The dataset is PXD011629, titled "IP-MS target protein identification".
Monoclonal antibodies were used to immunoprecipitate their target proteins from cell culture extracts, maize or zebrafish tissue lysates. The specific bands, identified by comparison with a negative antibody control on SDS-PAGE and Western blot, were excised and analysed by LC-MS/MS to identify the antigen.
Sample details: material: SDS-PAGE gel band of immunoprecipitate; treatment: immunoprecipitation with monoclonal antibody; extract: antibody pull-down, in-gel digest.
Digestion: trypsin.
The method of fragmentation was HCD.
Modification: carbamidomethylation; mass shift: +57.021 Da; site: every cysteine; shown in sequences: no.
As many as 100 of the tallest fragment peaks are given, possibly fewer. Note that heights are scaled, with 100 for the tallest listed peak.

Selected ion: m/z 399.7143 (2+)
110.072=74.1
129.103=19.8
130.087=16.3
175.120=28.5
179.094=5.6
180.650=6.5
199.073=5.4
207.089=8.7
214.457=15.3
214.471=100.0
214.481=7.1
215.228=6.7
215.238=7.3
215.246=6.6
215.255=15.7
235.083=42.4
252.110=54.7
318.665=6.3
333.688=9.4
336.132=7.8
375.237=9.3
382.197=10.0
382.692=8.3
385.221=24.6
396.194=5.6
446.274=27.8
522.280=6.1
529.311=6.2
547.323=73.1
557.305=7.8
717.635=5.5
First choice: NHTATVR
Conf.: 98%
Close rivals: none found
Elemental formula: C32H55N13O11
Theoretical neutral mass: 797.4144 Da
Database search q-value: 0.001
Precursor neutral mass: 797.414 Da
Order taken from the database: N1-H2, T5-V6
Ions assigned: {"H immonium": 110.07, "y1": 175.12, "b2-NH3": 235.08, "b2": 252.11, "y6-H2O(2+)": 333.69, "b3-NH3": 336.13, "y3": 375.24, "y4": 446.27, "y5-H2O": 529.31, "y5": 547.32}